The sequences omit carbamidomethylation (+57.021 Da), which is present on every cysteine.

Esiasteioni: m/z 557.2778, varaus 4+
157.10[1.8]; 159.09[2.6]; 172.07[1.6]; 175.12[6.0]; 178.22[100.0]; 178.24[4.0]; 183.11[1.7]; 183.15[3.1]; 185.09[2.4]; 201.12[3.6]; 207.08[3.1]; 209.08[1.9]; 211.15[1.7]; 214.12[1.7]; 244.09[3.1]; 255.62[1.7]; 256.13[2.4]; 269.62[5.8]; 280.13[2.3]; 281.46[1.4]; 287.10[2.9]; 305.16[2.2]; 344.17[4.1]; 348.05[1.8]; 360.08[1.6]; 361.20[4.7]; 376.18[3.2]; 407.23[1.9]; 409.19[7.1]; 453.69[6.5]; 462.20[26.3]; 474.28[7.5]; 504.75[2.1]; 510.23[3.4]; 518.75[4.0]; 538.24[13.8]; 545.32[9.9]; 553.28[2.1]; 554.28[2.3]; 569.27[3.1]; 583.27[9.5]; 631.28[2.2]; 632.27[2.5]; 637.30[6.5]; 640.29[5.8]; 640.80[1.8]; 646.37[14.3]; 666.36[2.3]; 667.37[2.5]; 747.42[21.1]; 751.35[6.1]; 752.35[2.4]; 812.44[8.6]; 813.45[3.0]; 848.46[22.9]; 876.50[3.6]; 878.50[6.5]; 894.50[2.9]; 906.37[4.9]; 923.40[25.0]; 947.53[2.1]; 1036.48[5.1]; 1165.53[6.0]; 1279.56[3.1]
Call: RHDEVNGDLENVTTTALWR - secure
PTMs: none; Elemental formula: C94H148N30O33; Calculated mass: 2225.0825 Da; Error: -0.2 ppm; Explained intensity: 59%; Bond coverage: 15 of 18; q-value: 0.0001; Measured neutral mass: 2225.082 Da; Residues whose order the peaks leave open: R1-D3, G7-D8
Labelled peaks:
175.12 → y1+
361.20 → y2+
474.28 → y3+
545.32 → y4+
646.37 → y5+
747.42 → y6+
848.46 → y7+
947.53 → y8+
409.19 → b3+
538.24 → b4+
269.62 → b4++
637.30 → b5+
751.35 → b6+
376.18 → b6++
923.40 → b8+
462.20 → b8++
1036.48 → b9+
518.75 → b9++
1165.53 → b10+
583.27 → b10++
1279.56 → b11+
640.29 → b11++
344.17 → y2-NH3+
906.37 → b8-NH3+
453.69 → b8-NH3++
510.23 → b9-NH3++
631.28 → b11-H2O++
172.07 → NG internal
183.11 → VT-H2O internal
201.12 → VT internal
214.12 → VN internal
244.09 → EN internal
287.10 → NGD internal
159.09 → imm W

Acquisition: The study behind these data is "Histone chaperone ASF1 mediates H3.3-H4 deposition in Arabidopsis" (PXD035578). Sample from Arabidopsis thaliana. Conditions of this sample: strain: Col-0; method: IP-MS, 140 min gradient, Orbitrap. The proteins were cleaved with trypsin. The spectra were recorded with HCD fragmentation.